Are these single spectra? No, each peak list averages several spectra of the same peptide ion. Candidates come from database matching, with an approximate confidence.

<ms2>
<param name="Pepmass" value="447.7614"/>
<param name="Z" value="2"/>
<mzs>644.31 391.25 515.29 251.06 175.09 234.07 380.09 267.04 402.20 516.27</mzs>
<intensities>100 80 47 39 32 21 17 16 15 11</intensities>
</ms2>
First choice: IHELVGAR [high]
Mods: none; Backbone bonds with an ion: 5 of 7
Matched peaks: 175.09 [y1], 234.07 [b2-NH3], 251.06 [b2], 380.09 [b3], 391.25 [y7++], 402.20 [y4], 515.29 [y5], 516.27 [y5 13C], 644.31 [y6]

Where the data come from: The specimen is from Zea mays. Fragmentation | HCD. Fragment m/z values are accurate only to about 0.5.